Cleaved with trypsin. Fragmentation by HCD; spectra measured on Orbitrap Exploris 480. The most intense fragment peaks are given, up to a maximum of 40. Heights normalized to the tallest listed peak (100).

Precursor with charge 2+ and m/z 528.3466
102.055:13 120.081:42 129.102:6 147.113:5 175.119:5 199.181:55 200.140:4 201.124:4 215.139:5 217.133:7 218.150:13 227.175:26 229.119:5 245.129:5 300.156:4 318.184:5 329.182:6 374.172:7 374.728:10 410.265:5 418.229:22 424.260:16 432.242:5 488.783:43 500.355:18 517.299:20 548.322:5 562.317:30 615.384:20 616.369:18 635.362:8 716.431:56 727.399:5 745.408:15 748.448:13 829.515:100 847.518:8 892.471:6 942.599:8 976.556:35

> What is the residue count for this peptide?
A total of 9 residues.

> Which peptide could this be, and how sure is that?
LIITDIIVR [secure, 99%]

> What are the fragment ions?
175.119 [y1]; 199.181 [a2]; 201.124 [int DI-CO]; 215.139 [int IT]; 227.175 [b2]; 229.119 [int DI]; 500.355 [y4]; 615.384 [y5]; 716.431 [y6]; 829.515 [y7]; 942.599 [y8]
Likely co-fragmented peptide: LHREVIVEFPFEVVAEAK, charge 4, m/z 528.79; its peaks: 147.113 [y1]; 218.150 [y2]; 418.229 [y4]; 517.299 [y5]; 616.369 [y6]; 635.362 [b5]; 745.408 [y7]; 748.448 [b6]; 847.518 [b7]; 976.556 [b8]